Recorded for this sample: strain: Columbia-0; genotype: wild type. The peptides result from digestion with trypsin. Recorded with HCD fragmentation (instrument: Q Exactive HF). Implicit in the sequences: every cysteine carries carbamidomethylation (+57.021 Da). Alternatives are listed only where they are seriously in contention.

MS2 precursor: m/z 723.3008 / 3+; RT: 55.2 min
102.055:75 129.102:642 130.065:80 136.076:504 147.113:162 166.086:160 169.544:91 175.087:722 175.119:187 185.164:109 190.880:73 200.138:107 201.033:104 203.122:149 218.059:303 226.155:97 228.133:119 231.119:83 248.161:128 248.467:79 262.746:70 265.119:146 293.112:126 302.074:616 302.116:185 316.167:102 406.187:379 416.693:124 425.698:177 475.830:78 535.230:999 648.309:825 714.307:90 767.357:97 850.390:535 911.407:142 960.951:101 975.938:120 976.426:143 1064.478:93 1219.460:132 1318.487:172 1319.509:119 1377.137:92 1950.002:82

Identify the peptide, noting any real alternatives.
  GCEECPKNEDVW[Oxidation]LEACR - 0.90

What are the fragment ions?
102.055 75 immonium E
129.102 642 ?
130.065 80 ?
136.076 504 ?
147.113 162 ?
166.086 160 ?
169.544 91 ?
175.087 722 ?
175.119 187 y1
185.164 109 ?
190.880 73 ?
200.138 107 ?
201.033 104 ?
203.122 149 ?
218.059 303 b2
226.155 97 int PK
228.133 119 ?
231.119 83 ?
248.161 128 ?
248.467 79 ?
262.746 70 ?
265.119 146 ?
293.112 126 ?
302.074 616 ?
302.116 185 ?
316.167 102 int W[Oxidation]L
406.187 379 y3
416.693 124 y6-18(2+)
425.698 177 y6(2+)
475.830 78 ?
535.230 999 y4
648.309 825 y5
714.307 90 ?
767.357 97 ?
850.390 535 y6
911.407 142 y14(2+)
960.951 101 ?
975.938 120 y15(2+)
976.426 143 ?
1064.478 93 y8
1219.460 132 b10
1318.487 172 b11
1319.509 119 ?
1377.137 92 ?
1950.002 82 ?

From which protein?
Protein STABILIZED1 (STA1, Q9ZT71), residues 413 to 429 (other genes whose proteins hold it: 3).

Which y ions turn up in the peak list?
y1, y3, y4, y5, y6, y8, y14 and y15.

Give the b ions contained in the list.
b2, b10 and b11.